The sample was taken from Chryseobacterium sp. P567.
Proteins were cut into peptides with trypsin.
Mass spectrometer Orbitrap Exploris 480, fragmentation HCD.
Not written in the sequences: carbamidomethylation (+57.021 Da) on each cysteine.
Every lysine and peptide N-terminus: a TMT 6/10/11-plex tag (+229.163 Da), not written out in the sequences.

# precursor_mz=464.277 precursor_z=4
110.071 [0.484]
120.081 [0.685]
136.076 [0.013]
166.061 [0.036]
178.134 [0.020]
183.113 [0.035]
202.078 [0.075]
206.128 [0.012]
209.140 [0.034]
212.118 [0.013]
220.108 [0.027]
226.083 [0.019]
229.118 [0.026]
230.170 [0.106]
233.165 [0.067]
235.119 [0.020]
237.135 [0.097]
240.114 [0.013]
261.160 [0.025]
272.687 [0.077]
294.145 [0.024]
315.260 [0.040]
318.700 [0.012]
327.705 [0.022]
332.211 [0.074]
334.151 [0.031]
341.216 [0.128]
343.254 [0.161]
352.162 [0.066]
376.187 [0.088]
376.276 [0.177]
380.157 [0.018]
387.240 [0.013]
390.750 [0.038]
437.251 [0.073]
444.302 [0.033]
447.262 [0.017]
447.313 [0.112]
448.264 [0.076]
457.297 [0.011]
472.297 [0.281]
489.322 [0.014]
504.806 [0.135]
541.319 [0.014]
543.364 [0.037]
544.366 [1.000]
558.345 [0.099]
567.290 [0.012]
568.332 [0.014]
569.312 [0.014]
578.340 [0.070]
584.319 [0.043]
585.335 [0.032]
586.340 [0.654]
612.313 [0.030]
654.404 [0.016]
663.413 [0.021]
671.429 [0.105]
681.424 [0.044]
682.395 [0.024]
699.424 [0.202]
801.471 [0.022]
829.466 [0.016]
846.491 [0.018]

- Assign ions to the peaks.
  376.28 y1+, 447.31 y2+, 544.37 y3+, 272.69 y3++, 681.42 y4+, 341.22 y4++, 390.75 y5++, 448.26 y6++, 504.81 y7++, 578.34 y8++, 343.25 b1+, 472.30 b2+, 586.34 b3+, 699.42 b4+, 846.49 b5+, 663.41 y4-H2O+, 568.33 b3-H2O+, 569.31 b3-NH3+, 682.40 b4-NH3+, 829.47 b5-NH3+, 315.26 a1+, 444.30 a2+, 558.35 a3+, 671.43 a4+, 209.14 VH-CO internal, 229.12 LD internal, 233.17 LF-CO internal, 235.12 HP internal, 237.14 VH internal, 261.16 LF internal, 352.16 DVH internal, 376.19 FLD internal, 110.07 imm(H), 120.08 imm(F), 230.17 cleaved tag

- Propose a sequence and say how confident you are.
  LENLFLDVHPAK
ID confidence: 99%
Alternative assignments: none

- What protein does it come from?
  Putative cysteine ligase BshC (bshC, A0A411DR47, Chryseobacterium indologenes), residues 477 to 488.

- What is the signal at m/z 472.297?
  m/z: 472.297 | Ion: b2+ | Description: the first 2 residues (LE), charge 1+

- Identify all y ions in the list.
  y1, y2, y3, y4, y5, y6, y7 and y8.